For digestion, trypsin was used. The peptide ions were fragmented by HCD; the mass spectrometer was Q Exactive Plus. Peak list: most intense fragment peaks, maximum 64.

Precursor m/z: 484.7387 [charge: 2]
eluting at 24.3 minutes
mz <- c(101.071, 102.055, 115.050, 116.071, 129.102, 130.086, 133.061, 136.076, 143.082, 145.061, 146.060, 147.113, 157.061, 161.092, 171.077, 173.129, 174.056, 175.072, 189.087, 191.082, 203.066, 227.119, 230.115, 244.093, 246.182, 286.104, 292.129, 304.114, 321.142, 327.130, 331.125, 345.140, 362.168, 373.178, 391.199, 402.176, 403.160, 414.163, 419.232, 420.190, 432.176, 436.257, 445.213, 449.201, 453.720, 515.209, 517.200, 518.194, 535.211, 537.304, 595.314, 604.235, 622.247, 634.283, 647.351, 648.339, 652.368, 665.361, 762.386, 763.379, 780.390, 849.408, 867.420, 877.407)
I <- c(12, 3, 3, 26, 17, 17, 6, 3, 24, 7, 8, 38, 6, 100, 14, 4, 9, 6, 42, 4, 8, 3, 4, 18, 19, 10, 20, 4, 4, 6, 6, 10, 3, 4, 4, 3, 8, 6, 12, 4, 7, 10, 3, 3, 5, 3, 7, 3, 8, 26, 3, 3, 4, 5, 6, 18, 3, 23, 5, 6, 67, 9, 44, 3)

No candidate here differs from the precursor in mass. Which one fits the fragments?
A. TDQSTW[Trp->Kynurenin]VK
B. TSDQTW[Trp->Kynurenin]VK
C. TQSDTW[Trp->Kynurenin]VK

Answer: B
b and y ions matched: 7 for A, 10 for B and 7 for C.

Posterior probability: 90%
Peak identities:
  147.113 y1
  246.182 y2
  436.257 y3
  537.304 y4
  665.361 y5
  780.390 y6
  867.420 y7
  189.087 b2
  304.114 b3
  432.176 b4
  129.102 y1-H2O
  130.086 y1-NH3
  419.232 y3-NH3
  647.351 y5-H2O
  648.339 y5-NH3
  762.386 y6-H2O
  849.408 y7-H2O
  171.077 b2-H2O
  286.104 b3-H2O
  414.163 b4-H2O
  515.209 b5-H2O
  161.092 a2
  175.072 internal-SD-CO
  203.066 internal-SD
  230.115 internal-QT
  244.093 internal-DQ
  292.129 internal-TW[Trp->Kynurenin]
  327.130 internal-DQT-H2O
  331.125 internal-SDQ
  345.140 internal-DQT
  391.199 internal-TW[Trp->Kynurenin]V
  402.176 internal-QTW[Trp->Kynurenin]-H2O
  420.190 internal-QTW[Trp->Kynurenin]
  101.071 imm(Q)